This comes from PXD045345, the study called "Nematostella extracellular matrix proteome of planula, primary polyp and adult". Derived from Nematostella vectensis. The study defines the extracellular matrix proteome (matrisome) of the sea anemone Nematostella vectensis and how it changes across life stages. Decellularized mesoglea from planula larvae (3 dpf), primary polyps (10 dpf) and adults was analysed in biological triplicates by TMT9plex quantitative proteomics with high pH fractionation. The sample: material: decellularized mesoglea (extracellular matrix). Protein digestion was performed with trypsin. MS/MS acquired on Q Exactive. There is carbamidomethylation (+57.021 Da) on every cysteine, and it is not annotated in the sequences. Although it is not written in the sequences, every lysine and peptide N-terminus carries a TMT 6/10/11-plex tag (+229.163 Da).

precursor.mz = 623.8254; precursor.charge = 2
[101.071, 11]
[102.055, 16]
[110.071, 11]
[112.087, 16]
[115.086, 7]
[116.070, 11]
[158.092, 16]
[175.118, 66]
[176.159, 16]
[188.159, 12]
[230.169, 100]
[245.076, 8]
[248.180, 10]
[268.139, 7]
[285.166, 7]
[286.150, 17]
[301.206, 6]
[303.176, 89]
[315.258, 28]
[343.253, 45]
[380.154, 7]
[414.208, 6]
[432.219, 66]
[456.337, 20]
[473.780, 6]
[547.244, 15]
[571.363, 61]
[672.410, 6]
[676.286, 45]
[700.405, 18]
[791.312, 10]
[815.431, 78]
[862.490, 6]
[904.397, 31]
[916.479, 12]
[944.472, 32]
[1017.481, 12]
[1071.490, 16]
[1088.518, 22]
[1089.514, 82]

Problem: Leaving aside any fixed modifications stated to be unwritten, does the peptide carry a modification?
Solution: None.

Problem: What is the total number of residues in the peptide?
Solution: Residues: 8.

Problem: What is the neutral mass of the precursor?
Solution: 1245.636 Da, calculated as (m/z − 1.00728) × 2.

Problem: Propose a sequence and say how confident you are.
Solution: ILDEDEQR (prob. 99%)

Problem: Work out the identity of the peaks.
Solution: 101.071 Imm-Q, 102.055 Imm-E, 112.087 Imm-R-NH3, 158.092 y1-NH3, 175.118 y1, 230.169 tag ion, 245.076 int DE, 285.166 y2-H2O, 286.150 y2-NH3, 303.176 y2, 315.258 a1, 343.253 b1, 414.208 y3-H2O, 432.219 y3, 456.337 b2, 547.244 y4, 571.363 b3, 672.410 a4, 676.286 y5, 700.405 b4, 791.312 y6, 815.431 b5, 904.397 y7, 916.479 a6, 944.472 b6

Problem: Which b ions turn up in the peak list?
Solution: b1, b2, b3, b4, b5 and b6.

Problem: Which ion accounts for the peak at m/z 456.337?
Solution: The identity of the m/z 456.337 peak is b2: the first 2 residues (IL), charge 1+.

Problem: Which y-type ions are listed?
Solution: y1, y2, y3, y4, y5, y6 and y7.

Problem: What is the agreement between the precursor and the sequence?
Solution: The calculated m/z comes out at 623.8275, for an error of -3.3 ppm.